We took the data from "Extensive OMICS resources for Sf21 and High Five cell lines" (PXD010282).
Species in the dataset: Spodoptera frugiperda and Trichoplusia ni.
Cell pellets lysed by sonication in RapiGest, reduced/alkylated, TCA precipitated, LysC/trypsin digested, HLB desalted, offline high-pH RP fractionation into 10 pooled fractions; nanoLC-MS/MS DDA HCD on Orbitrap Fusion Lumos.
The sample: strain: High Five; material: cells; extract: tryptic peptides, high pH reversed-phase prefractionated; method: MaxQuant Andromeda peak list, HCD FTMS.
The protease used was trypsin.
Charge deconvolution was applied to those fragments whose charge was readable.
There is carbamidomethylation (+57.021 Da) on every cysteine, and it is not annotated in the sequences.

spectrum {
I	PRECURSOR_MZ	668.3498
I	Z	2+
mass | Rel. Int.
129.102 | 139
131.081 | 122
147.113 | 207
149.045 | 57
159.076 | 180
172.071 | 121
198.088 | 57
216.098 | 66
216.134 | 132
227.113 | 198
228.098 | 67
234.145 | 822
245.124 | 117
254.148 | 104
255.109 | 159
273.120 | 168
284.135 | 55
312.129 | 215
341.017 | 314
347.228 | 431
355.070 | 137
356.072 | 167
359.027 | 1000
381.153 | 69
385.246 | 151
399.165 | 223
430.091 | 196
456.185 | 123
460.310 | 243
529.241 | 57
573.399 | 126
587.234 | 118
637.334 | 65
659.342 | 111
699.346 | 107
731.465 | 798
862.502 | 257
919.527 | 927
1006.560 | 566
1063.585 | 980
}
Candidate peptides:
1. GGGTGSGMGTLLLSK, probability 50%
2. GGGTGSGMGTLLISK, probability 50%
Leucine and isoleucine cannot be told apart here.
Observed mass: 1334.685 Da
Peak annotations (best match): {"1063.59": "y11", "919.53": "y9", "234.15": "y2", "731.47": "y7", "1006.56": "y10", "347.23": "y3", "862.50": "y8", "460.31": "y4", "399.17": "b6-H2O", "312.13": "b5-H2O", "147.11": "y1", "159.08": "internal GT", "273.12": "b4", "255.11": "b4-H2O", "385.25": "internal GTLL", "129.10": "y1-H2O", "216.13": "y2-H2O", "573.40": "y5", "456.19": "b7-H2O", "131.08": "internal GT-CO", "172.07": "b3", "245.12": "a4", "659.34": "precursor-H2O^2+", "216.10": "internal GGT", "198.09": "internal GGT-H2O"}